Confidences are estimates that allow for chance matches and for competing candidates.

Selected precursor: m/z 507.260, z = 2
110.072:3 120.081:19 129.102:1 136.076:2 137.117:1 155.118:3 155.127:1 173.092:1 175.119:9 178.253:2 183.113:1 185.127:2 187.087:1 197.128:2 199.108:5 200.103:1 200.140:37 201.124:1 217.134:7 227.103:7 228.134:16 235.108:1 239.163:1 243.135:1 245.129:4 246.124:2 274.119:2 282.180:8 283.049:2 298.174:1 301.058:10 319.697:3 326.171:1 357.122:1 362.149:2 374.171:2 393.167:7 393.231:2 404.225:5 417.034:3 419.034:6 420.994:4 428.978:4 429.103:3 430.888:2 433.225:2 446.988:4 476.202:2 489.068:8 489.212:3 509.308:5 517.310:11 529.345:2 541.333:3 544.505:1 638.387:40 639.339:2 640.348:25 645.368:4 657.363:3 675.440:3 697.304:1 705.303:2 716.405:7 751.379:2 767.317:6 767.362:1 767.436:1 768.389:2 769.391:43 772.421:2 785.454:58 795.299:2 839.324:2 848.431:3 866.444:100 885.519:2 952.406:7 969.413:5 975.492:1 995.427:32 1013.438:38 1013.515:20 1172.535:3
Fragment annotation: 185.127 -> y1+ +R(+10.01); 282.180 -> y2+ +P; 509.308 -> y4+ +NI; 640.348 -> y5+ +M; 769.391 -> y6+ +E; 866.444 -> y7+ +P; 245.129 -> b2+ +FP; 374.171 -> b3+ +E; 751.379 -> y6-H2O+; 848.431 -> y7-H2O+; 217.134 -> a2+; 1013.515 -> precursor+; 120.081 -> imm F
Candidates, best first:
#1 FPEMNIPR(+10.01) (prob. 99%)
PTMs: a heavy SILAC label on R8 | Theoretical neutral mass: 1012.5040 Da | Matched intensity: 36% | Neutral mass: 1012.505 Da

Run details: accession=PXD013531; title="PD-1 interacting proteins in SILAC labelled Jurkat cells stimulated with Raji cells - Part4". Biological source: Homo sapiens. Sample details: strain: Jurkat T cells with heavy-labelled Raji B cells; material: PD-1-OST affinity-purified complexes from cell lysate; extract: Strep-Tactin affinity purification. Digestion was done with trypsin. Note that the instrument was Orbitrap Fusion Lumos. Fragment m/z values are singly charged equivalents where a charge could be assigned, and as recorded otherwise.